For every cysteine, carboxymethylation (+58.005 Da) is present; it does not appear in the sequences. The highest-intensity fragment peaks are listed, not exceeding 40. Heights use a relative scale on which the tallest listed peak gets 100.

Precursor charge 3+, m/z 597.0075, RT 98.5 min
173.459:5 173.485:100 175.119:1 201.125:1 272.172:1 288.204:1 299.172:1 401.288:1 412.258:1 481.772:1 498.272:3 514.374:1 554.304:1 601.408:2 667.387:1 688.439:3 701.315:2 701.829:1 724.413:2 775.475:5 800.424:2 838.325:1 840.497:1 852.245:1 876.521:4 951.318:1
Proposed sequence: LGQLTATDITSSSLLLR (0.99)
Modified residues: none
Chemical formula: C77H137N21O27
Monoisotopic mass: 1787.9993 Da
Backbone bonds with an ion: 11 of 16
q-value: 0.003
Neutral mass: 1788.001 Da
Stretches of unproven order: L1-Q3, T5-D8
Peak identities: 175.12 y1, 288.20 y2, 401.29 y3, 514.37 y4, 601.41 y5, 688.44 y6, 775.48 y7, 876.52 y8, 299.17 b3, 412.26 b4, 800.42 b8, 667.39 b7-H2O

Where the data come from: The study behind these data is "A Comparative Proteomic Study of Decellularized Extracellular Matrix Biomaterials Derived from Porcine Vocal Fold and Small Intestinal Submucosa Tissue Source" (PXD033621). organism=Sus scrofa. The sample: material: small intestinal submucosa; treatment: decellularized (commercial). Cleavage enzyme: trypsin. Mass spectrometer: Orbitrap Fusion.